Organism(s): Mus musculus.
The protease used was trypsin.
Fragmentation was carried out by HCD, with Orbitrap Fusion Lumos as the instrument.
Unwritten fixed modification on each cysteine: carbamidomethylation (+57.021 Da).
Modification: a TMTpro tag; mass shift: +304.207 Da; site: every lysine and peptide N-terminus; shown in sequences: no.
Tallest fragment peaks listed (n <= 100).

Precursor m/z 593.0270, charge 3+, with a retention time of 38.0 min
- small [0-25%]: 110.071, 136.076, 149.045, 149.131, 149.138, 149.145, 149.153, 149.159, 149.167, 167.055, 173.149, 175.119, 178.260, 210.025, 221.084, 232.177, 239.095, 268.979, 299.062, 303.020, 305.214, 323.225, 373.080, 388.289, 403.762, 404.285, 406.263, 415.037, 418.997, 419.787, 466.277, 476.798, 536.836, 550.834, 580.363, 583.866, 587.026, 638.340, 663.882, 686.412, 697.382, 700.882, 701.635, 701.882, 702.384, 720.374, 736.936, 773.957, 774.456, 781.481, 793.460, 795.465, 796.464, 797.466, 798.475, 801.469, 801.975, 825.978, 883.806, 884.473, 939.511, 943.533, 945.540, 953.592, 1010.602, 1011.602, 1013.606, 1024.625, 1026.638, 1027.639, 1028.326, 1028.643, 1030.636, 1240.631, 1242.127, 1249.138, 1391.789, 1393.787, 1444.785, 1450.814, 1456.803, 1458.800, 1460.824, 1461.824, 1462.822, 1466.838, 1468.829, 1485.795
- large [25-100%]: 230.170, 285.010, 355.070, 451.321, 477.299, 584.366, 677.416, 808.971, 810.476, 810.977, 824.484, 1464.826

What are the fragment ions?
{"b_3++": 477.299, "y_3": 677.416, "y_4": 824.484, "y_1": 451.321, "cleaved tag": 305.214, "b_4++": 550.834, "b_3": 953.592, "b_1": 406.263, "y_6++": 686.412, "y_5": 939.511, "b_6++": 663.882, "p-H2O+++": 587.026, "b_2++": 419.787, "y_2": 580.363}

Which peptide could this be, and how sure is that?
TKDFPEK - 99%